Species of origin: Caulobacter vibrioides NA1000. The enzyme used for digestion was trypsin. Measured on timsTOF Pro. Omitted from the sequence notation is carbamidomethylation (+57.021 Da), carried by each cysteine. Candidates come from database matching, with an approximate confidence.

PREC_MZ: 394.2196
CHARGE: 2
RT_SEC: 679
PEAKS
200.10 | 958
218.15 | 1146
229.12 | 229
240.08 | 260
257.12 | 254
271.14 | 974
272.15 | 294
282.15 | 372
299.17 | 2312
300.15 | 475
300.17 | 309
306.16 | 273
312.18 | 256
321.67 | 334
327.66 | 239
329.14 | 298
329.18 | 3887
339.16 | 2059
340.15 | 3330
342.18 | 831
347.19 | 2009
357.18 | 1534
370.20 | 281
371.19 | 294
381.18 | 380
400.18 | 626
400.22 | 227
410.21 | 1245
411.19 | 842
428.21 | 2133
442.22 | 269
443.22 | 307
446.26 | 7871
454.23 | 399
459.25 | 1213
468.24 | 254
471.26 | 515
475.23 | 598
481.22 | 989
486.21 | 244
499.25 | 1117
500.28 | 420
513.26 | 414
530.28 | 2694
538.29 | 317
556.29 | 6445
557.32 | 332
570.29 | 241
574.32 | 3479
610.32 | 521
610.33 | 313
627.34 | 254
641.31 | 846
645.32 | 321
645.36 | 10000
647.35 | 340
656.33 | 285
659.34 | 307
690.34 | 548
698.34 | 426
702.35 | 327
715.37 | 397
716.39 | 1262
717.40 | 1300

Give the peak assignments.
y2 +AK = 218.15; y3 +E = 347.19; y4 +V = 446.26; y5 +Q = 574.32; y6 +A = 645.36; y7 +A = 716.39; b6 = 570.29; y3-H2O = 329.18; y6-H2O = 627.34; internal AQ = 200.10; internal VE = 229.12; internal AAQ = 271.14; internal VEA-H2O = 282.15; internal AQV = 299.17; internal VEA = 300.15; internal QVE-H2O = 339.16; internal QVE = 357.18; internal AQVE = 428.21

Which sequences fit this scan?
AAAQVEAK (prob. 99%)

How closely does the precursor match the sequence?
A theoretical m/z of 394.2191 puts the error at +1.4 ppm.

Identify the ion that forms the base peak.
The signal at m/z 645.36 is annotated y6: the last 6 residues (AQVEAK), charge 1+.